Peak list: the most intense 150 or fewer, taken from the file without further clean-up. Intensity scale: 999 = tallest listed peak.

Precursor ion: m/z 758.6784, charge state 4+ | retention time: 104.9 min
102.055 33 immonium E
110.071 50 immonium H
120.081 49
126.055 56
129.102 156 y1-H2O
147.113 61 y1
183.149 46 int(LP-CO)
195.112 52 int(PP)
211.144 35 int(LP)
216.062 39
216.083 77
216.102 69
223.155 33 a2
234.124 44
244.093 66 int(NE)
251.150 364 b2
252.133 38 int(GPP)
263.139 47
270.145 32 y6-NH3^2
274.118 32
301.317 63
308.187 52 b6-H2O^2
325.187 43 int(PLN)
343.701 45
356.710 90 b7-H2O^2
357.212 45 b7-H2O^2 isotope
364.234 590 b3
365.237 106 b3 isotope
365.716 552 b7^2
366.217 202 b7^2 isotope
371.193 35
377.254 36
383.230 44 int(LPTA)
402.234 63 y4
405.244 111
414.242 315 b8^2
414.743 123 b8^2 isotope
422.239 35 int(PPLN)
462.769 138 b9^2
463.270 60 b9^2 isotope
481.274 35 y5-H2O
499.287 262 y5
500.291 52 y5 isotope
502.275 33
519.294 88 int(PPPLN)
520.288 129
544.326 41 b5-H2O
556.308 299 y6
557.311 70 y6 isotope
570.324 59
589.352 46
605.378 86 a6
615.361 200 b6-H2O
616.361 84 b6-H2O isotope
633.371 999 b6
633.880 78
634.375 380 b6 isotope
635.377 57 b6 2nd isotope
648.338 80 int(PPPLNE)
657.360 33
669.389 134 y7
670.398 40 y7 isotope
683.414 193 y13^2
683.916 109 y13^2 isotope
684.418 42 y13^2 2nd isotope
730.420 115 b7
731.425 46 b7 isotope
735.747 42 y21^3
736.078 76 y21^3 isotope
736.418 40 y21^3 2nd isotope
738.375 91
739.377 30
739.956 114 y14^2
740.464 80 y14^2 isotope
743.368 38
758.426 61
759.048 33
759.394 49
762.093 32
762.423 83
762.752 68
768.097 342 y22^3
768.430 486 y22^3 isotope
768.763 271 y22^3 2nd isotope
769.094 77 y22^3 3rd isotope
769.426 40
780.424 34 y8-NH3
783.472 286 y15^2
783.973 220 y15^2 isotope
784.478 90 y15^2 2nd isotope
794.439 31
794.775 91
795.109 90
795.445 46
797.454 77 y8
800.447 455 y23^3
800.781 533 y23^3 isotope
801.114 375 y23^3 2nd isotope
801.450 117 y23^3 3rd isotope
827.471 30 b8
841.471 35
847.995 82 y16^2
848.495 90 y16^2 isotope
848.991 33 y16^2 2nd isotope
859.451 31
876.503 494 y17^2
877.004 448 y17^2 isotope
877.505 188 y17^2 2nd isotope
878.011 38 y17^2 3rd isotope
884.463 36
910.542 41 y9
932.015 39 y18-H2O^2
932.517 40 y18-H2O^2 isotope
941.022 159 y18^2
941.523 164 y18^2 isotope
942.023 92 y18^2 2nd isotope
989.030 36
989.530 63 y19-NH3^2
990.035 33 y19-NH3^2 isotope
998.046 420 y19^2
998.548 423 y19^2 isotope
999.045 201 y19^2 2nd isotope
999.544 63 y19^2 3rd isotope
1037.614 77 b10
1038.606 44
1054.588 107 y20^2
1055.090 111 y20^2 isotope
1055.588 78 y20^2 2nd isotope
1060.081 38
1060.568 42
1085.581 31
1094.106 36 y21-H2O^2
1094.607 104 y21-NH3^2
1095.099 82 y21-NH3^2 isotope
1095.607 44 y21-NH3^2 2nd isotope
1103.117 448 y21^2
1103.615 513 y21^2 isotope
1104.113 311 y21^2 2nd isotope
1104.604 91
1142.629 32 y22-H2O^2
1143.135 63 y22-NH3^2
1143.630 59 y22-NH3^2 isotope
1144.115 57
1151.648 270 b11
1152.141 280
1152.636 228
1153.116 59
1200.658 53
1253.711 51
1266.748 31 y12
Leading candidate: LHLPTAPPPLNEGESLVSRILQLGPPGTK (0.99)
PTMs: none | Precursor mass error: -0.7 ppm | Intensity explained: 84% | Bonds covered: 21 of 28 | Source protein: Isoform 2 of Ankyrin-2 (Ank2, Q8C8R3-2) | Location: 1039-1067 | Organism: Mus musculus | Neutral mass: 3030.684 Da

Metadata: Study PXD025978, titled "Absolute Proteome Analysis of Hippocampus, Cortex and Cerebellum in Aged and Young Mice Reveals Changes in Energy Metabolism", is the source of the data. Species: Mus musculus. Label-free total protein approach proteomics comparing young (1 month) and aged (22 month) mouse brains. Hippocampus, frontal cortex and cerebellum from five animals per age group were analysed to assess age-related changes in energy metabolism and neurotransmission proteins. The sample: strain: C57BL/10J; extract: SDS lysate, MED FASP LysC and trypsin digest. Enzyme: trypsin. Instrument: Q Exactive HF; fragmentation: HCD.